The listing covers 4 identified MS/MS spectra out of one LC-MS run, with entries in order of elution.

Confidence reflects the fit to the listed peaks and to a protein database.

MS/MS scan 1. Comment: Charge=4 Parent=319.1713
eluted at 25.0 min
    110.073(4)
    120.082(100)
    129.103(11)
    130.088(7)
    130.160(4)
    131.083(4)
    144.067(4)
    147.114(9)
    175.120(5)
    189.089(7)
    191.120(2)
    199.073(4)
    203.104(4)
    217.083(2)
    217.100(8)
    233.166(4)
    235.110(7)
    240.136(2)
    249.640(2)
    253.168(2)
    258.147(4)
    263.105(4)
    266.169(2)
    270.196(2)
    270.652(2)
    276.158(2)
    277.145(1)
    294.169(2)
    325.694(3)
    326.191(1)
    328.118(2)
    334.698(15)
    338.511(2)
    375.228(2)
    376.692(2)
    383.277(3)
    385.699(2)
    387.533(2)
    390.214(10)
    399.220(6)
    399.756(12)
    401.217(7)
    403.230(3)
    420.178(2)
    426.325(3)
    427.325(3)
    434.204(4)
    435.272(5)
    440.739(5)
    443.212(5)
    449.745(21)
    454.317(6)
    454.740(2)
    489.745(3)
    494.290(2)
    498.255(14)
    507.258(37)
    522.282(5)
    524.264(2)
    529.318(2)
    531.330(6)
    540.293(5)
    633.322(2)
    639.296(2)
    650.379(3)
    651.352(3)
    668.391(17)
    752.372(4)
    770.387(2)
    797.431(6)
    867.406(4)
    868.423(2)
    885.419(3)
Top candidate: LFDTQ[+0.9840]HRVEK
Conf.: very high
Intensity explained: 70%
Cleavages seen: 9 of 9
Taxon: Homo sapiens
Neutral mass: 1272.656 Da
Interpreted peaks: 147.11 [y(1)], 276.16 [y(2)], 375.23 [y(3)], 531.33 [y(4)], 266.17 [y(4)(2+)], 668.39 [y(5)], 334.70 [y(5)(2+)], 797.43 [y(6)], 399.22 [y(6)(2+)], 449.75 [y(7)(2+)], 507.26 [y(8)(2+)], 338.51 [y(8)(3+)], 387.53 [y(9)(3+)], 129.10 [y(1)-H2O], 130.09 [y(1)-NH3], 258.15 [y(2)-H2O], 650.38 [y(5)-H2O], 325.69 [y(5)-H2O(2+)], 390.21 [y(6)-H2O(2+)], 440.74 [y(7)-H2O(2+)], 498.26 [y(8)-H2O(2+)], 233.17 [a(2)], 189.09 [internal-DT-CO], 199.07 [internal-DT-H2O], 217.08 [internal-DT], 235.11 [internal-FD-CO], 263.11 [internal-FD], 294.17 [internal-HR], 522.28 [internal-Q[+0.9840]HRV], 524.26 [internal-TQ[+0.9840]HR], 110.07 [Imm-H], 120.08 [Imm-F]

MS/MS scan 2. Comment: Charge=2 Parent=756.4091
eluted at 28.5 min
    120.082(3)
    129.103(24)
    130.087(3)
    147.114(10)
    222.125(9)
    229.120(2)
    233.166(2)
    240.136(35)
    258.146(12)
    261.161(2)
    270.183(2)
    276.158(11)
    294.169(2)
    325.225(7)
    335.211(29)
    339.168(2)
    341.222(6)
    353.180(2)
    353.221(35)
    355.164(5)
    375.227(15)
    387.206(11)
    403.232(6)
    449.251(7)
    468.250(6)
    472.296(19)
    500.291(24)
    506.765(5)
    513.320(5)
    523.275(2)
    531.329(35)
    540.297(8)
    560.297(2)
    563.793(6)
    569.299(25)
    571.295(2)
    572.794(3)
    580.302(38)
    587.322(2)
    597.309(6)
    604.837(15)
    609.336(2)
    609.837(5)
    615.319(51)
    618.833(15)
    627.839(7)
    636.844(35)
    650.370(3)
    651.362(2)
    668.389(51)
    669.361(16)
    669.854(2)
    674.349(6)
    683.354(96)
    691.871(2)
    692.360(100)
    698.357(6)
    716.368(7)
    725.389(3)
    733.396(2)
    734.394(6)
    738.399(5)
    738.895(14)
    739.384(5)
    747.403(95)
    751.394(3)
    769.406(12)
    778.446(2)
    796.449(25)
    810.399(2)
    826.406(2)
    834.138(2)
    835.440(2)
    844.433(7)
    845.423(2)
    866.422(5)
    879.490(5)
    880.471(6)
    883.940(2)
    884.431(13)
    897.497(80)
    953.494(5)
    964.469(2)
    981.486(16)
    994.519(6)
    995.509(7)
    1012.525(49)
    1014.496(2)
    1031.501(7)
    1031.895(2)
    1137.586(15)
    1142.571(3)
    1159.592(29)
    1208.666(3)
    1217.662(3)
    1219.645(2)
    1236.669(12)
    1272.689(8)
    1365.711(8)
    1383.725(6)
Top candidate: [-17.0265]-QKLFDTQHRVEK
Conf.: very high
Intensity explained: 77%
Cleavages seen: 10 of 11
Taxon: Homo sapiens
Neutral mass: 1510.804 Da
Interpreted peaks: 147.11 [y(1)], 276.16 [y(2)], 375.23 [y(3)], 531.33 [y(4)], 668.39 [y(5)], 796.45 [y(6)], 897.50 [y(7)], 449.25 [y(7)(2+)], 1012.53 [y(8)], 506.77 [y(8)(2+)], 1159.59 [y(9)], 580.30 [y(9)(2+)], 1272.69 [y(10)], 636.84 [y(10)(2+)], 240.14 [b(2)], 353.22 [b(3)], 500.29 [b(4)], 615.32 [b(5)], 716.37 [b(6)], 844.43 [b(7)], 981.49 [b(8)], 1137.59 [b(9)], 569.30 [b(9)(2+)], 1236.67 [b(10)], 618.83 [b(10)(2+)], 1365.71 [b(11)], 683.35 [b(11)(2+)], 129.10 [y(1)-H2O], 130.09 [y(1)-NH3], 258.15 [y(2)-H2O], 513.32 [y(4)-H2O], 651.36 [y(5)-NH3], 879.49 [y(7)-H2O], 880.47 [y(7)-NH3], 994.52 [y(8)-H2O], 1142.57 [y(9)-NH3], 571.30 [y(9)-H2O(2+)], 627.84 [y(10)-H2O(2+)], 222.13 [b(2)-H2O], 335.21 [b(3)-H2O], 597.31 [b(5)-H2O], 698.36 [b(6)-H2O], 964.47 [b(8)-NH3], 560.30 [b(9)-H2O(2+)], 674.35 [b(11)-H2O(2+)], 325.23 [a(3)], 472.30 [a(4)], 587.32 [a(5)], 953.49 [a(8)], 1208.67 [a(10)], 747.40 [parent-H2O(2+)], 229.12 [internal-VE], 233.17 [internal-LF-CO], 261.16 [internal-LF], 294.17 [internal-HR], 523.28 [internal-TQHR], 120.08 [Imm-F]

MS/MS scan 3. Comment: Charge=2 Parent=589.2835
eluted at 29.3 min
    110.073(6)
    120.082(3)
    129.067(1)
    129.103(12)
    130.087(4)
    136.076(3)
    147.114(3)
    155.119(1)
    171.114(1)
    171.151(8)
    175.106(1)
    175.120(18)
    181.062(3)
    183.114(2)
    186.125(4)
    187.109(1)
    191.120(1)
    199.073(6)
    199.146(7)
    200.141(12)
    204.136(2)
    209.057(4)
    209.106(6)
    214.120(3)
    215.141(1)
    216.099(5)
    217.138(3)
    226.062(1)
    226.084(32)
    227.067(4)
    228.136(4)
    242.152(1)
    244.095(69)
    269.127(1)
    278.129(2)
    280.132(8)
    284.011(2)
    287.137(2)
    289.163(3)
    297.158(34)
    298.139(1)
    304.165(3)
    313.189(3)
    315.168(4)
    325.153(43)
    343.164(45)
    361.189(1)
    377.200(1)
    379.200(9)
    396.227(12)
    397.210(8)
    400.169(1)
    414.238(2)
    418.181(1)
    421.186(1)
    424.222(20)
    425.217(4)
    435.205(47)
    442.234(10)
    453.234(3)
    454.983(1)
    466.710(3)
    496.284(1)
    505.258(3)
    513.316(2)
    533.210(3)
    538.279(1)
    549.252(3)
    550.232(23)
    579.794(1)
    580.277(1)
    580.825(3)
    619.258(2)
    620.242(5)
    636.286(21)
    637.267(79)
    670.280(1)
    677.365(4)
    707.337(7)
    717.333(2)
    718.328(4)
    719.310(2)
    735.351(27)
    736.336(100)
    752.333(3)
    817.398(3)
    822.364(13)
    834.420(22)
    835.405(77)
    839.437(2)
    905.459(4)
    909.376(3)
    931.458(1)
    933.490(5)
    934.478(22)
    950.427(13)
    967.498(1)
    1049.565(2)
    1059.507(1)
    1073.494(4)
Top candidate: ENVVVSN[+0.9840]MER
Conf.: very high
Intensity explained: 66%
Cleavages seen: 8 of 9
Taxon: Homo sapiens
Neutral mass: 1176.552 Da
Interpreted peaks: 175.12 [y(1)], 304.17 [y(2)], 435.21 [y(3)], 550.23 [y(4)], 637.27 [y(5)], 736.34 [y(6)], 835.41 [y(7)], 934.48 [y(8)], 244.10 [b(2)], 343.16 [b(3)], 442.23 [b(4)], 287.14 [y(2)-NH3], 418.18 [y(3)-NH3], 533.21 [y(4)-NH3], 619.26 [y(5)-H2O], 620.24 [y(5)-NH3], 718.33 [y(6)-H2O], 719.31 [y(6)-NH3], 817.40 [y(7)-H2O], 226.08 [b(2)-H2O], 227.07 [b(2)-NH3], 325.15 [b(3)-H2O], 424.22 [b(4)-H2O], 216.10 [a(2)], 315.17 [a(3)], 414.24 [a(4)], 580.28 [parent-H2O(2+)], 171.15 [internal-VV-CO], 186.13 [internal-NV-CO], 187.11 [internal-VS], 199.15 [internal-VV], 214.12 [internal-NV], 313.19 [internal-NVV]

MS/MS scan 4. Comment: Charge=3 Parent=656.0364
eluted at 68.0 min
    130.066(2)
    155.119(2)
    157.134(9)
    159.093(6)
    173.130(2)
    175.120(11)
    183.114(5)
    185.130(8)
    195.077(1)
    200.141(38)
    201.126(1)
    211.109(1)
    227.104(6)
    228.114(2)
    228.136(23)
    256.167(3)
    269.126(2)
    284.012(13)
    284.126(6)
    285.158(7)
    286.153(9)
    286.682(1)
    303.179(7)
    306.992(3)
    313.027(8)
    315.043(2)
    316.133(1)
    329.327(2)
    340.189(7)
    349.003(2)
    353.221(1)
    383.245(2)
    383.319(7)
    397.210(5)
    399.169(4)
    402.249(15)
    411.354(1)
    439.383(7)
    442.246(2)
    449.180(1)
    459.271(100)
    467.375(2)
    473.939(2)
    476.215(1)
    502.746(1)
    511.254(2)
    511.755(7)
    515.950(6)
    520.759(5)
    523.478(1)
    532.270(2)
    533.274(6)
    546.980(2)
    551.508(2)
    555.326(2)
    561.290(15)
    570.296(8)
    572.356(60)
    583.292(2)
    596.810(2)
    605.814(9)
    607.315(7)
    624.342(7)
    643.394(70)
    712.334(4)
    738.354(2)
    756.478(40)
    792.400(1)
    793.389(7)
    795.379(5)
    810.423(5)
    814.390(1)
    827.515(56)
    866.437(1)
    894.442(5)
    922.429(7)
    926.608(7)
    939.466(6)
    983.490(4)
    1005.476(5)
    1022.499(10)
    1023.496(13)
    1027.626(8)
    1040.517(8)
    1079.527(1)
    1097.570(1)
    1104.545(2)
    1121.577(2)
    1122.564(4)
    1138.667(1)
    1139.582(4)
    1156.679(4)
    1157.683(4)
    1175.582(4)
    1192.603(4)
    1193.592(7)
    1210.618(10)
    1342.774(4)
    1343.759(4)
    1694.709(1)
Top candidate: NLGPELWETVALALGVQR
Conf.: very high
Intensity explained: 76%
Cleavages seen: 15 of 17
Taxon: Homo sapiens
Neutral mass: 1965.087 Da
Interpreted peaks: 175.12 [y(1)], 303.18 [y(2)], 402.25 [y(3)], 459.27 [y(4)], 572.36 [y(5)], 286.68 [y(5)(2+)], 643.39 [y(6)], 756.48 [y(7)], 827.52 [y(8)], 1027.63 [y(10)], 1156.68 [y(11)], 228.14 [b(2)], 285.16 [b(3)], 511.25 [b(5)], 624.34 [b(6)], 810.42 [b(7)], 939.47 [b(8)], 1040.52 [b(9)], 1139.58 [b(10)], 1210.62 [b(11)], 286.15 [y(2)-NH3], 442.25 [y(4)-NH3], 555.33 [y(5)-NH3], 1138.67 [y(11)-H2O], 211.11 [b(2)-NH3], 607.32 [b(6)-NH3], 793.39 [b(7)-NH3], 1022.50 [b(9)-H2O], 1121.58 [b(10)-H2O], 1122.56 [b(10)-NH3], 1192.60 [b(11)-H2O], 1193.59 [b(11)-NH3], 200.14 [a(2)], 157.13 [internal-AL-CO], 173.13 [internal-TV-CO], 183.11 [internal-TV-H2O], 185.13 [internal-AL], 201.13 [internal-TV], 227.10 [internal-PE], 256.17 [internal-ALA], 284.13 [internal-GPE], 316.13 [internal-WE], 340.19 [internal-PEL], 397.21 [internal-LGPE], 159.09 [Imm-W], 1023.50 [b(9)-H2O iso1], 1157.68 [y(11) iso1]

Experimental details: Source species: Homo sapiens. For digestion, trypsin was used. Fragmented using HCD.